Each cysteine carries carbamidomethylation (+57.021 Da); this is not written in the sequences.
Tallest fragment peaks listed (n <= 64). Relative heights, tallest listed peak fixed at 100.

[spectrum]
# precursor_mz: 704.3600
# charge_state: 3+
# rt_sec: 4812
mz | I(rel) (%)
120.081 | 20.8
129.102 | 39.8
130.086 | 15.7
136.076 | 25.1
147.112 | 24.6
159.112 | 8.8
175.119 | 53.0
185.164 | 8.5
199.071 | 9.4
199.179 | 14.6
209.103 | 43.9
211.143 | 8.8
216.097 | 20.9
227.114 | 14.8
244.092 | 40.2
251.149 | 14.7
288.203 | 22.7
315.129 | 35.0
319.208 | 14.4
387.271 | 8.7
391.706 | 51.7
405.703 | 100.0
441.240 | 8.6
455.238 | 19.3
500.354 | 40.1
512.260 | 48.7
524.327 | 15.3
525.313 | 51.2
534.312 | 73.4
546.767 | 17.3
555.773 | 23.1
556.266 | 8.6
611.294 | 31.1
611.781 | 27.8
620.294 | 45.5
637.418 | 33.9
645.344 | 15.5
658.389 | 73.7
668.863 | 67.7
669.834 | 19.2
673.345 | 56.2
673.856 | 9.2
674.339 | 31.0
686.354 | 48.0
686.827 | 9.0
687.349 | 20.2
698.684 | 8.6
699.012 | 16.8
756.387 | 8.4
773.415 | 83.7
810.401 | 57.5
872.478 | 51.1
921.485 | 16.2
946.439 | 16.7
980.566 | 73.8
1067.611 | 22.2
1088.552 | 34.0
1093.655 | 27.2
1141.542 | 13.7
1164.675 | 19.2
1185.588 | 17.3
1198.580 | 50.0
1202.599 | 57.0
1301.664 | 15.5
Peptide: RPGQSFHVNSEVN(+0.98)SVLSPR
Confidence in the match: 99%
Mods: deamidation on N13
Formula: C90H143N29O30
Precursor error: +1.2 ppm
Share of listed intensity explained: 47%
Bonds covered: 9 of 18
Protein's organism: Homo sapiens
Precursor neutral mass: 2110.058 Da
Order taken from the database: R1-F6, S14-P18
Peaks accounted for: 175.12 (y1), 658.39 (y6), 773.42 (y7), 872.48 (y8), 1088.55 (y10), 1202.60 (y11), 1301.66 (y12), 673.35 (b6), 810.40 (b7), 405.70 (b7++), 455.24 (b8++), 512.26 (b9++), 555.77 (b10++), 620.29 (b11++), 669.83 (b12++), 756.39 (y7-NH3), 1185.59 (y11-NH3), 546.77 (b10-H2O++), 611.29 (b11-H2O++), 611.78 (b11-NH3++), 645.34 (a6), 698.68 (precursor-NH3+++), 216.10 (int QS), 120.08 (F immonium), 699.01 (precursor-NH3+++ isotope)

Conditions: Species: Homo sapiens. Recorded for this sample: run type: fraction series; strain: HEK293; material: cells; dose: 250 µg peptide; fraction: 06. For digestion, trypsin was used. Precursor fragmentation: HCD.